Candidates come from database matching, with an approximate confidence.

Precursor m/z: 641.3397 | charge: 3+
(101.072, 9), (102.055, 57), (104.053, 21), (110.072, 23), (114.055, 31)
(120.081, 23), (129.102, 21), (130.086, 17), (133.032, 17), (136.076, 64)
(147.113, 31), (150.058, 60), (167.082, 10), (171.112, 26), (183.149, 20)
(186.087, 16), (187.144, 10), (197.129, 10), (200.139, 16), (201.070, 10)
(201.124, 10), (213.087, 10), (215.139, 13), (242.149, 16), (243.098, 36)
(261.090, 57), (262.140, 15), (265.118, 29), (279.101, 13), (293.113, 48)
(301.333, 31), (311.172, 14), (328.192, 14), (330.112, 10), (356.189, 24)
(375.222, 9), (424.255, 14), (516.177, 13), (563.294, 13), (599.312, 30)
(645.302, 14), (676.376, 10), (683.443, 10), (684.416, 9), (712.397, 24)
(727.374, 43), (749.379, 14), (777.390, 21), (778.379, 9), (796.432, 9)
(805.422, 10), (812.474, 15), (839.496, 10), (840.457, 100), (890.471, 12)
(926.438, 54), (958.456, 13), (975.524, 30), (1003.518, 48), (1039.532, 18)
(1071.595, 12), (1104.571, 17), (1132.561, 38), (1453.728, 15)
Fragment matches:
y1	147.113
y2	262.140
y3	375.222
y7	839.496
y13	1453.728
y13(2+)	727.374
b2	171.112
b3	242.149
b4	356.189
y1-H2O	129.102
y1-NH3	130.086
Imm-E	102.055
Imm-H	110.072
Peptide: LGANLPCEADVHTLILDK [strong]
Monoisotopic mass: 1920.9979 Da; Mass error: -0.3 ppm; Intensity explained: 21%; Bonds covered: 8 of 17; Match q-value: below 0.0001; Protein: Centrosomal protein of 97 kDa (Cep97, Q9CZ62); Protein's organism: Mus musculus; Precursor neutral mass: 1920.997 Da; Order not fixed by the main ion series: L1-G2, P6-V11, H12-I15

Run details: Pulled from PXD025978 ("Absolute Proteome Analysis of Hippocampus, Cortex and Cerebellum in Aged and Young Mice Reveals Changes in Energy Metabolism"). In terms of species, the sample is from Mus musculus. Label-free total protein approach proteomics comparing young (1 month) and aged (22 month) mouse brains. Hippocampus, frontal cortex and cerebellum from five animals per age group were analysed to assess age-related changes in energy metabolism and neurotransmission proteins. Enzyme: trypsin. Spectra from Q Exactive HF, fragmentation method HCD.